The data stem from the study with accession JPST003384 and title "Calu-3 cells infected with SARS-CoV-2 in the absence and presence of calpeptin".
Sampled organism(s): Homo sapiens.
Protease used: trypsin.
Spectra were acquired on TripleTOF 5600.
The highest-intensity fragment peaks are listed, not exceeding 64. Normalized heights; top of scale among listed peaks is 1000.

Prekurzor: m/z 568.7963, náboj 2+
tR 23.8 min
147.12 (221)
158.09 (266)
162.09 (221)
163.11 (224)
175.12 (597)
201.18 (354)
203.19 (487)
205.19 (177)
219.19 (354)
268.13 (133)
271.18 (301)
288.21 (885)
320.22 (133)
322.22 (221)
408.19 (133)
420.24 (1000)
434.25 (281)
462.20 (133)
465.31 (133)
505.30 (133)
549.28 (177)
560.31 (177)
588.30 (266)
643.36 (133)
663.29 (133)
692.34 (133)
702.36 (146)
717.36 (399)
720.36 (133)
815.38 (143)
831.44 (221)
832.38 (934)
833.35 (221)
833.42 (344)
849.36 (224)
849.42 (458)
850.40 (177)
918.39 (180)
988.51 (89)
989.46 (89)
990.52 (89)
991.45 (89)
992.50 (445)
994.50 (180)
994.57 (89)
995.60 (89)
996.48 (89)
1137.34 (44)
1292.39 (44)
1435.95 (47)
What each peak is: y1 (175.12), y2 (288.21), y6 (717.36), b1 (420.24), b2 (549.28), b4 (720.36), y1-NH3 (158.09), y2-NH3 (271.18), b5-NH3 (832.38)
Suggested sequence: [iTRAQ8plex]-DENGELR [0.95]
Modifications: an iTRAQ 8-plex tag on the N-terminus; Chemical formula: C39[13C]7H77N14[15N]O18; Share of listed intensity explained: 38%; Cleavages seen: 5 of 6; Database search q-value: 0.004; Species: Homo sapiens; Measured neutral mass: 1135.578 Da